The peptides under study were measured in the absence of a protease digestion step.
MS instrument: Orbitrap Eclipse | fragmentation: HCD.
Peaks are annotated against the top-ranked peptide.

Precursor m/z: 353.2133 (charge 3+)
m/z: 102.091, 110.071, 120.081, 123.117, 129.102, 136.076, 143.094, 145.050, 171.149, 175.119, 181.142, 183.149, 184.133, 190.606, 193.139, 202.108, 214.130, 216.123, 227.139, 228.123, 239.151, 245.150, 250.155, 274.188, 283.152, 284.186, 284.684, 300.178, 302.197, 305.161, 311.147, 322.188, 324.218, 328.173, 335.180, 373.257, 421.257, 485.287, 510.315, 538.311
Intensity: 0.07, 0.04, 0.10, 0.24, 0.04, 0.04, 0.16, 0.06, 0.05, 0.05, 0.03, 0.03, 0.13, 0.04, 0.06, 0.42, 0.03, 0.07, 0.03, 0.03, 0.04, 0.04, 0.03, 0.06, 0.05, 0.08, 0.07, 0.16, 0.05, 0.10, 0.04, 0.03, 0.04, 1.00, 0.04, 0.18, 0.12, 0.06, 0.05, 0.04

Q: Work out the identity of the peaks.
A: imm. F at 120.081 | b2 at 214.130 | a3 at 300.178 | y2-NH3 at 305.161 | b3-NH3 at 311.147 | y2 at 322.188 | b3 at 328.173 | y3 at 421.257 | a5 at 510.315 | b5 at 538.311

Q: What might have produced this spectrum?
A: RGNPLVVRF
Probability correct: 99%
Lower-ranked matches: none close

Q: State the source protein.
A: Leucine-rich repeat-containing protein 58 (LRRC58, Q96CX6), residues 243 to 251.

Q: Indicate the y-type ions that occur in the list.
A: y2 and y3.